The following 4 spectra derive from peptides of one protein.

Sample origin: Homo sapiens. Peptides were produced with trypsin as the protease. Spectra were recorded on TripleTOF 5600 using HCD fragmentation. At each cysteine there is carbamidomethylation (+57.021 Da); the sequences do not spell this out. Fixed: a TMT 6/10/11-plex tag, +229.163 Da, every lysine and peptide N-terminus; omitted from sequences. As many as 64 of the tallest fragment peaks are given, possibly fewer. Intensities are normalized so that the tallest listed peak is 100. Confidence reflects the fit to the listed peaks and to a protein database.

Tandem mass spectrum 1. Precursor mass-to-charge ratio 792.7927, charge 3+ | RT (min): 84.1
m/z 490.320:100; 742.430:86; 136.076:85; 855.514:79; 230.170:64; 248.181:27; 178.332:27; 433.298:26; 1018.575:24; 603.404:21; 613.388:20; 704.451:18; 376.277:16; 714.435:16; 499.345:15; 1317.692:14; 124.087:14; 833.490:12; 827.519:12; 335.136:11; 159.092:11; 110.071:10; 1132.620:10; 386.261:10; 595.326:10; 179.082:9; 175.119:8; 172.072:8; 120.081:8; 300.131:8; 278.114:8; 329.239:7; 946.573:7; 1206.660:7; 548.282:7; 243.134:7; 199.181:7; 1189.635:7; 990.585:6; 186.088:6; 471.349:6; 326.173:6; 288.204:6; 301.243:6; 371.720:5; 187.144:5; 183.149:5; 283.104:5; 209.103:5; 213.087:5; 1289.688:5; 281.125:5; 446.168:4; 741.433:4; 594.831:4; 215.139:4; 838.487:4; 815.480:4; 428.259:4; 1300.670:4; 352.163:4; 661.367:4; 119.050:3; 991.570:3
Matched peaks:
136.076: Imm-Y
172.072: int(NG)
186.088: int(GQ)
187.144: int(TI-CO)
215.139: int(TI)
230.170: whole tag
243.134: int(EL)
278.114: int(YN)
300.131: int(NGQ)
301.243: a1
329.239: b1
335.136: int(YNG)
376.277: y1
386.261: b2
433.298: y2
471.349: a3
490.320: y3
499.345: b3
603.404: y4
613.388: b4
704.451: y5
714.435: a5
742.430: b5
815.480: y6-H2O
827.519: a6
833.490: y6
838.487: b6-NH3
855.514: b6
946.573: y7
990.585: a7
1018.575: b7
1132.620: b8
1189.635: b9
1300.670: b10-NH3
1317.692: b10
Proposed peptide: VGLNELYNGQILETIGGK [99%]

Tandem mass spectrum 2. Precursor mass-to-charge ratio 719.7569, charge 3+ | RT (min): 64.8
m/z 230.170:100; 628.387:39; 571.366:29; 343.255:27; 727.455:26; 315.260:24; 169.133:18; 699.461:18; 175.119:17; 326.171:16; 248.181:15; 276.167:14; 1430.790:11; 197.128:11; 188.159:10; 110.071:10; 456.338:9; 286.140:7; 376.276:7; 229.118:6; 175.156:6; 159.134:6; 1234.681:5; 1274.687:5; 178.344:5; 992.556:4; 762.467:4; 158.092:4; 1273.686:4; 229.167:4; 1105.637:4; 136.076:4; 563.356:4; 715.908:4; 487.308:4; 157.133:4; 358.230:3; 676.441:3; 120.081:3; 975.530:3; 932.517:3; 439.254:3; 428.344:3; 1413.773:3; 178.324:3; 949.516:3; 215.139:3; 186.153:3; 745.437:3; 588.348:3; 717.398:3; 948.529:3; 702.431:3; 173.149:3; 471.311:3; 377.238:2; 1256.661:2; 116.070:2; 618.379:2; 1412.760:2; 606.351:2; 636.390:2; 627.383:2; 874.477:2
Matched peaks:
158.092: y1-NH3
169.133: int(VP-CO)
175.119: y1
197.128: int(VP)
215.139: int(IT)
229.118: int(ID)
230.170: whole tag
276.167: y2
286.140: int(IDG)
315.260: a1
326.171: int(PVE)
343.255: b1
428.344: a2
439.254: int(PVEI)
456.338: b2
487.308: int(EK)
571.366: b3
628.387: b4
699.461: a5
715.908: y10++
717.398: int(TEKE)
727.455: b5
745.437: y4-NH3
762.467: y4
874.477: y5-NH3
975.530: y6-NH3
992.556: y6
1105.637: y7
1234.681: y8
1413.773: y10-NH3
Proposed peptide: IIDGVPVEITEKETR [99%]

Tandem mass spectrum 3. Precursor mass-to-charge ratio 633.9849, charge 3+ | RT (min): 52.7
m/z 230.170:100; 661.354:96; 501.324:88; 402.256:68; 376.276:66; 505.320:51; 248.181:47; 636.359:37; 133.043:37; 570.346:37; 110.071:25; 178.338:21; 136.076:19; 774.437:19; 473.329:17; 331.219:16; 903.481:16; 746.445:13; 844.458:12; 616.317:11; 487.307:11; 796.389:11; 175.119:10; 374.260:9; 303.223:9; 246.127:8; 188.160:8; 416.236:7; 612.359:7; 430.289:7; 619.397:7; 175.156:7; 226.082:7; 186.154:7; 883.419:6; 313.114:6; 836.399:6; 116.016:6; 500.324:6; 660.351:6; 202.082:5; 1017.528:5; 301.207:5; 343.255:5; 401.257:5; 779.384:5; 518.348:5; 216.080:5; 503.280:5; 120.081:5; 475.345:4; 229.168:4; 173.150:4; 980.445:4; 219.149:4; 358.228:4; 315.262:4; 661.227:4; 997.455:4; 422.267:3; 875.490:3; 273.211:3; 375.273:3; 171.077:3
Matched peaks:
133.043: Imm-C(cam)
202.082: int(NS)
230.170: whole tag
303.223: a1
331.219: b1
374.260: a2
376.276: y1
402.256: b2
473.329: a3
487.307: y2-H2O
501.324: b3
505.320: y2
636.359: y3
661.354: b4
746.445: a5
774.437: b5
796.389: y4
875.490: a6
883.419: y5
903.481: b6
980.445: y6-NH3
1017.528: b7
Proposed peptide: TAVCIENSCMEK [99%]

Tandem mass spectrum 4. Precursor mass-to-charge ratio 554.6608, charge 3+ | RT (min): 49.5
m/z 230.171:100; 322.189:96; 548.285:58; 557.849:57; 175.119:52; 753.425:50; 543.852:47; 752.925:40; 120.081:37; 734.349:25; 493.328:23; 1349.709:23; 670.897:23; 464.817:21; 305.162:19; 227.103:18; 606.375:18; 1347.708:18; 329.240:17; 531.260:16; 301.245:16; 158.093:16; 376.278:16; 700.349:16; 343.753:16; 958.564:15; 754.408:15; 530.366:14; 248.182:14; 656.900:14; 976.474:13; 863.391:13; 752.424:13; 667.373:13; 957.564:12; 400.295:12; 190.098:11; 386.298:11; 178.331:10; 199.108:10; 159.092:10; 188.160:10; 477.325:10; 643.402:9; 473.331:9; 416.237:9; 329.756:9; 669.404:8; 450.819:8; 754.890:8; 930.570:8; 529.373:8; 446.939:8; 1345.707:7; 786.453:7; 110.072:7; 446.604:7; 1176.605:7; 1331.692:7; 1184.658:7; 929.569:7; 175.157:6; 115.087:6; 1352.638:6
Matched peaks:
120.081: Imm-F
158.093: y1-NH3
175.119: y1
199.108: int(EP-CO)
227.103: int(EP)
230.171: whole tag
301.245: a1
305.162: y2-NH3
322.189: y2
329.240: b1
343.753: b2++
400.295: b3++
464.817: b4++
493.328: b5++
531.260: y4-NH3
548.285: y4
557.849: b6++
606.375: b7++
667.373: y9++
670.897: b8++
734.349: y6
863.391: y7
976.474: y8
Proposed peptide: VKIEGEPEFR [99%]

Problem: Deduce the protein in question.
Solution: Periostin (POSTN, Q15063).

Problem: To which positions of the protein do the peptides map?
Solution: VGLNELYNGQILETIGGK (438-455), TAVCIENSCMEK (464-475), VKIEGEPEFR (703-712), IIDGVPVEITEKETR (736-750).

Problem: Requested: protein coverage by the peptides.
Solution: 55 out of 836 residues (7%).